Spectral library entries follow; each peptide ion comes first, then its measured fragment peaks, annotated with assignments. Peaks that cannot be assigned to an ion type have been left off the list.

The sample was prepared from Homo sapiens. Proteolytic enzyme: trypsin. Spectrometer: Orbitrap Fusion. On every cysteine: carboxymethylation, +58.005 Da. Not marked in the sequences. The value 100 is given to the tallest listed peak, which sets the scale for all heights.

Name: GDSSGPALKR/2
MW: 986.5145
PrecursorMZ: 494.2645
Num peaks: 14
145.061 16 a2
173.057 29 b2
175.120 75 y1
292.701 48 y5++
303.218 26 y2
321.211 43 y6++
364.727 29 y7++
408.246 19 y8++
416.302 24 y3
487.338 37 y4
584.392 100 y5
641.417 90 y6
728.449 38 y7
815.484 28 y8
Probability correct: 0.99

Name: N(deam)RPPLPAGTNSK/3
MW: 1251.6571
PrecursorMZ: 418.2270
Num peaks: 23
112.087 5 immonium R-NH3
129.102 64 y1-H2O
130.086 18 y1-NH3
147.113 28 y1
226.119 8 internal PAG
230.114 5 internal AGT
233.625 10 b4++
234.146 10 y2
255.109 7 b2-NH3
272.136 52 b2
337.679 33 y7++
341.195 5 a3
348.193 7 y3
352.163 6 b3-NH3
369.190 100 b3
431.232 6 y4-H2O
506.260 35 y5
551.334 66 a5
559.284 10 y6-H2O
577.298 70 y6
579.327 67 b5
656.342 9 y7-H2O
674.350 55 y7
Probability correct: 0.98